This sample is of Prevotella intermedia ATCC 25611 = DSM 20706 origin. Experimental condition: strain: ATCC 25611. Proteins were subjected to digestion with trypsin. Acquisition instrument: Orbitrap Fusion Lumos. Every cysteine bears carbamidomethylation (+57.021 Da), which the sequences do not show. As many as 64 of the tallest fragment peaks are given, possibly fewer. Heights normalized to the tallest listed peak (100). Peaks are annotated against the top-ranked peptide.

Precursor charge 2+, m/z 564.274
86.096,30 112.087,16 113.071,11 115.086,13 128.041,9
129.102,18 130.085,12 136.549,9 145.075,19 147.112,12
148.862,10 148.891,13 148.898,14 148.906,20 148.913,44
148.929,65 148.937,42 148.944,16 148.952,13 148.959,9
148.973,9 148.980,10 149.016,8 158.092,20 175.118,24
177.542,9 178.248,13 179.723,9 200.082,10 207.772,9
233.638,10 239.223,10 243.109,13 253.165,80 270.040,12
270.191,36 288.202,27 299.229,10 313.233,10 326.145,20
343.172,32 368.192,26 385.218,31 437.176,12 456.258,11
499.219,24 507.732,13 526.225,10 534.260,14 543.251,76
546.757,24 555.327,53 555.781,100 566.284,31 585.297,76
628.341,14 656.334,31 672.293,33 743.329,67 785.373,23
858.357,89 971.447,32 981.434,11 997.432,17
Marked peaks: 86.096: imm. L/I, 112.087: imm. R-NH3, 158.092: y1-NH3, 175.118: y1, 253.165: b2-NH3, 270.191: b2, 326.145: y3-NH3, 343.172: y3, 368.192: b3-NH3, 385.218: b3, 456.258: b4, 499.219: y9-NH3 2+, 507.732: y9 2+, 526.225: y5-NH3, 543.251: y5, 585.297: b5, 628.341: a6, 656.334: b6, 672.293: y6, 743.329: y7, 785.373: b7, 858.357: y8, 997.432: y9-NH3
Peptide matches:
- LRDAEAEN[Ammonia-loss]AR (likely)
Precursor neutral mass: 1126.533 Da